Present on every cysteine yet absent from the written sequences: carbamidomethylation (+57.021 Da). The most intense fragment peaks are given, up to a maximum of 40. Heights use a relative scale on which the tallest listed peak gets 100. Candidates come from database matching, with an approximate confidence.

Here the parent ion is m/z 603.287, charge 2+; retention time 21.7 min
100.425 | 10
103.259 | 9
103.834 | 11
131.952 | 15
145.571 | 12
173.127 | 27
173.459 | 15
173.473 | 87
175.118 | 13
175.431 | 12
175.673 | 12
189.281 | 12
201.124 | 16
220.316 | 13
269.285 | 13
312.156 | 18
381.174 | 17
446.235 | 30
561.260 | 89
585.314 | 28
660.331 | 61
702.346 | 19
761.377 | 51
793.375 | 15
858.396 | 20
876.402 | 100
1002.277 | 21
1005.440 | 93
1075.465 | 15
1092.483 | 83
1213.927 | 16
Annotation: 175.12 y(1); 446.24 y(4); 561.26 y(5); 660.33 y(6); 761.38 y(7); 876.40 y(8); 1005.44 y(9); 1092.48 y(10); 201.12 b(2); 858.40 y(8)-H2O; 1075.47 y(10)-NH3; 312.16 b(3)-H2O; 173.13 a(2)
Likeliest peptide: LSEDTVDEAAR
Confidence: 99%
Mods: none
Formula: C48H80N14O22
Theoretical neutral mass: 1204.5572 Da
Share of listed intensity explained: 65%
From protein: Eukaryotic translation initiation factor 3 subunit M (tif313, B6K815)
Protein positions: 234-244
Measured neutral mass: 1204.559 Da
Order not fixed by the main ion series: E8-A10

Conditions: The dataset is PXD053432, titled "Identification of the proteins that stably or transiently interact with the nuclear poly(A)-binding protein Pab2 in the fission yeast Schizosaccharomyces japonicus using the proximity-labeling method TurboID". Source species: Schizosaccharomyces japonicus. The study asks which proteins stably or transiently associate with the nuclear poly(A)-binding protein Pab2 in fission yeast Schizosaccharomyces japonicus, as part of work on Pab2's role in centromeric heterochromatin. Biotinylated proteins from a strain expressing Pab2-TurboID were compared with those from the untagged parental strain. Cells lysed in RIPA buffer; biotinylated proteins captured on streptavidin beads, trypsin-digested, desalted on SOLAµ plates; label-free nanoLC-MS/MS (Easy-nLC 1200, 60-min C18 gradient) on Orbitrap Fusion; MaxQuant search. Sample conditions: material: vegetative cells; genotype: Pab2-TurboID fusion; treatment: bait: Pab2-TurboID proximity labeling; extract: streptavidin enrichment of biotinylated proteins. The sample was digested using trypsin. The measurements used Orbitrap Fusion as the mass spectrometer and HCD for fragmentation.